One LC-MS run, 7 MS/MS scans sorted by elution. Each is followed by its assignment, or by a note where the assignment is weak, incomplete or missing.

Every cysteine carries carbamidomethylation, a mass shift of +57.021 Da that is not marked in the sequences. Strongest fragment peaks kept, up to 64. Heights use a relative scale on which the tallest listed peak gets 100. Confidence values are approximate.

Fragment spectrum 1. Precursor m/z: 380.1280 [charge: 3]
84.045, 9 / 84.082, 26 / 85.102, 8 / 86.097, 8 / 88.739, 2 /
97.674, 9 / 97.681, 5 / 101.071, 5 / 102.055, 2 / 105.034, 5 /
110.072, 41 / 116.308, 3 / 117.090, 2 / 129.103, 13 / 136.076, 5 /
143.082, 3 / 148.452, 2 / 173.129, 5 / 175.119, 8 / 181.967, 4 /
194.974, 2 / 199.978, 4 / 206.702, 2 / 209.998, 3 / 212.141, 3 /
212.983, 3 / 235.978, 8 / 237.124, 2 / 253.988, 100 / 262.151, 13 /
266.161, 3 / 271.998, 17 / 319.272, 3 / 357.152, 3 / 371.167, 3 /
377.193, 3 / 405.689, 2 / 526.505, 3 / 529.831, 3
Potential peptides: not identified

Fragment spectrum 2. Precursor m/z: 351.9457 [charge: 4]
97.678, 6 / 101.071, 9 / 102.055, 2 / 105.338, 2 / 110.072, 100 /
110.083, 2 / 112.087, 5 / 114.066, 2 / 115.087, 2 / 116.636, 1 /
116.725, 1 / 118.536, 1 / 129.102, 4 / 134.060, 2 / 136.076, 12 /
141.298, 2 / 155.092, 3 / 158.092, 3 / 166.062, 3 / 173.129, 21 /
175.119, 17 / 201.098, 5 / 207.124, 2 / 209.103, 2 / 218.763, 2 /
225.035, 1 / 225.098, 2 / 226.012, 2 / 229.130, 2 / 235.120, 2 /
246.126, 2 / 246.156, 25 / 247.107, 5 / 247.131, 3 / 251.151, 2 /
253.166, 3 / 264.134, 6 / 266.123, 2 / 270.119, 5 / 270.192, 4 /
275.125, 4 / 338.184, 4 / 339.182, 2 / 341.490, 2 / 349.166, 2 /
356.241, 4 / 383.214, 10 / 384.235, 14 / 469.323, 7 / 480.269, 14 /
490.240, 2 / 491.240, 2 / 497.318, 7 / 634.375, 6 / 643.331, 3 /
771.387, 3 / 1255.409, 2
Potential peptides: none found

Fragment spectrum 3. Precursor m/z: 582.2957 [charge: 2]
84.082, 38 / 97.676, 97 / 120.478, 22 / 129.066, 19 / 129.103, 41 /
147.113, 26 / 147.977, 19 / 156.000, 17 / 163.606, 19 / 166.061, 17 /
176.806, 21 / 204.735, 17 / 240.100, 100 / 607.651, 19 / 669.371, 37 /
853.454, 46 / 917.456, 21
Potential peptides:
- [-17.0265]-QQAPSAAHVGSK (prob. 70%)
Matched peaks: 84.082 -> imm(K-NH3) | 129.103 -> y1-H2O | 147.113 -> y1 | 240.100 -> b2 | 669.371 -> y7 | 853.454 -> y9

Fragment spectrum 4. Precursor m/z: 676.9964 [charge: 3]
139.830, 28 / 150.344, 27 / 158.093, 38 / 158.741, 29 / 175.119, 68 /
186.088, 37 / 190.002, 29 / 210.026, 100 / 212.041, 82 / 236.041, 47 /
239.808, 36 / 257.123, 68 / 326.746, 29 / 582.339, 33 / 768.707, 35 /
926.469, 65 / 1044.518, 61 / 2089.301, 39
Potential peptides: no reliable match

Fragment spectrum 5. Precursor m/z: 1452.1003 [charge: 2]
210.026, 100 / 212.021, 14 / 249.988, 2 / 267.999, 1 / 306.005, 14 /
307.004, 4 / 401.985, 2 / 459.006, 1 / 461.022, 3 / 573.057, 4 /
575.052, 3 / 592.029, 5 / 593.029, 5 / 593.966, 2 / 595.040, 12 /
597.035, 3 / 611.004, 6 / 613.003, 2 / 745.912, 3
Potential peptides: no peptide assigned

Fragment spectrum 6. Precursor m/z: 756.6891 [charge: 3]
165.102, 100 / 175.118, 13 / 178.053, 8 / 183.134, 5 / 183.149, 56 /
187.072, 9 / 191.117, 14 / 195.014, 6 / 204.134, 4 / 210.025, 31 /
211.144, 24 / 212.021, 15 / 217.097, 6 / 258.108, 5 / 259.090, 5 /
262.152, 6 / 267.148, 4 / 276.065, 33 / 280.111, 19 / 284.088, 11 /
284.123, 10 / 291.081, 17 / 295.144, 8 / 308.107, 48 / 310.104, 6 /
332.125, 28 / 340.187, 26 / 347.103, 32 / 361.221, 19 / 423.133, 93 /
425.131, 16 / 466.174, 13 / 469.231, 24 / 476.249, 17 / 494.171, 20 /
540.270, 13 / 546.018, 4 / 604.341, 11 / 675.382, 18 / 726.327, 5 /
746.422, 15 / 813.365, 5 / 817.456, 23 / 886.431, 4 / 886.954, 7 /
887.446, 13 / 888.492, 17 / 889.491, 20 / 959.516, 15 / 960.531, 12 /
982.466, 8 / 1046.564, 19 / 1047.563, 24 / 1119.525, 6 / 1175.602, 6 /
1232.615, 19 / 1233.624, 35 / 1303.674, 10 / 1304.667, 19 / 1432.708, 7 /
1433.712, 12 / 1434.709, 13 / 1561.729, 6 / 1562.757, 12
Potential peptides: not identified

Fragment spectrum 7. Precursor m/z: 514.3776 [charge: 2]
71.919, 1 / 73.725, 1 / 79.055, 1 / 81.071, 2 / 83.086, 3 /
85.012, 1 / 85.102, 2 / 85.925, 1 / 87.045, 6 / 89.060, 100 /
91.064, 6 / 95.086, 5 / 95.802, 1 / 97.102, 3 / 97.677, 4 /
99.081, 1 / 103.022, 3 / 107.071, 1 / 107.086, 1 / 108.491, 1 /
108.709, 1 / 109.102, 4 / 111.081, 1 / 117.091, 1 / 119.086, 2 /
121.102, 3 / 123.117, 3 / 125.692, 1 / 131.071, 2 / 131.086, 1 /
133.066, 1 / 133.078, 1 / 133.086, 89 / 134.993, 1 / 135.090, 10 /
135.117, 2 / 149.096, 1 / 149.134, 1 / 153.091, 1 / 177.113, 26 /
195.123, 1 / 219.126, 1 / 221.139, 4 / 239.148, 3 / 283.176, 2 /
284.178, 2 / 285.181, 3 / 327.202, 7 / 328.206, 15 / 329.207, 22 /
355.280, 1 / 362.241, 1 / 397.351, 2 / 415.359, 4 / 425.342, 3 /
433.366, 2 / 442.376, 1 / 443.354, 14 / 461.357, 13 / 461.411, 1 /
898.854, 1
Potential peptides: none found

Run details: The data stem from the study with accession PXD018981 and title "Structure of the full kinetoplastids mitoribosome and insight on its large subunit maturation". Organisms in this study: Leishmania tarentolae and Trypanosoma cruzi cruzi. The protease used was trypsin. Fragment spectra were generated by HCD and measured on Q Exactive.